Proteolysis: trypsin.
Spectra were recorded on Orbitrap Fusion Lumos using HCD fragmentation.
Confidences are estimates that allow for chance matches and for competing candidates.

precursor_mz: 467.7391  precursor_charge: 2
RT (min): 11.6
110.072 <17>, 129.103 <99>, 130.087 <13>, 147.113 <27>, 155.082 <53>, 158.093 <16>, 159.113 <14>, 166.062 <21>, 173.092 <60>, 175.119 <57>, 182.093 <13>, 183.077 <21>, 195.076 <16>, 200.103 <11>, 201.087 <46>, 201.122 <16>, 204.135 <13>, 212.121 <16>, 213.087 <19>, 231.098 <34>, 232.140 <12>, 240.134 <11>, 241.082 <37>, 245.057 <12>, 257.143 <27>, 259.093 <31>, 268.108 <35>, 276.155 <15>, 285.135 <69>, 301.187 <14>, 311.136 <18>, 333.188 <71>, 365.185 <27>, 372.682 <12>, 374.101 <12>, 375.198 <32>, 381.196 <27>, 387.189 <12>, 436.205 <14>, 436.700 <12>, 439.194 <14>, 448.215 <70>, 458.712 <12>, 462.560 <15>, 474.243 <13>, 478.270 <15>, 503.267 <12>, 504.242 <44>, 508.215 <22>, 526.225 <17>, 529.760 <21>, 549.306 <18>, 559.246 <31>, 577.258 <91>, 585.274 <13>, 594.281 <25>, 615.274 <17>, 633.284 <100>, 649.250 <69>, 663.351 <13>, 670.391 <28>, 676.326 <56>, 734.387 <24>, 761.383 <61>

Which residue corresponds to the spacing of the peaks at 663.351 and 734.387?
The difference is 71.036, which corresponds to alanine (A), residue mass 71.037.

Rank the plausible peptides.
{"AEANAIM[Oxidation]AK": "99%"}

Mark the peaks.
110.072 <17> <?>, 129.103 <99> <y1-H2O>, 130.087 <13> <y1-NH3>, 147.113 <27> <y1>, 155.082 <53> <?>, 158.093 <16> <?>, 159.113 <14> <?>, 166.062 <21> <?>, 173.092 <60> <a2>, 175.119 <57> <?>, 182.093 <13> <?>, 183.077 <21> <b2-H2O>, 195.076 <16> <?>, 200.103 <11> <?>, 201.087 <46> <b2>, 201.122 <16> <y2-NH3>, 204.135 <13> <?>, 212.121 <16> <?>, 213.087 <19> <?>, 231.098 <34> <?>, 232.140 <12> <?>, 240.134 <11> <?>, 241.082 <37> <?>, 245.057 <12> <?>, 257.143 <27> <?>, 259.093 <31> <?>, 268.108 <35> <?>, 276.155 <15> <?>, 285.135 <69> <?>, 301.187 <14> <y3-CH4SO>, 311.136 <18> <?>, 333.188 <71> <?>, 365.185 <27> <y3>, 372.682 <12> <?>, 374.101 <12> <?>, 375.198 <32> <?>, 381.196 <27> <?>, 387.189 <12> <?>, 436.205 <14> <?>, 436.700 <12> <?>, 439.194 <14> <b5-H2O>, 448.215 <70> <?>, 458.712 <12> <?>, 462.560 <15> <?>, 474.243 <13> <?>, 478.270 <15> <y4>, 503.267 <12> <?>, 504.242 <44> <?>, 508.215 <22> <?>, 526.225 <17> <?>, 529.760 <21> <?>, 549.306 <18> <y5>, 559.246 <31> <?>, 577.258 <91> <?>, 585.274 <13> <?>, 594.281 <25> <?>, 615.274 <17> <?>, 633.284 <100> <?>, 649.250 <69> <?>, 663.351 <13> <y6>, 670.391 <28> <y7-CH4SO>, 676.326 <56> <?>, 734.387 <24> <y7>, 761.383 <61> <?>
Likely co-fragmented peptide: EEVEDTGR [z=2] - y1 175.119, y2 232.140, b2 259.093, y3 333.188, y4 448.215, y5 577.258, y6 676.326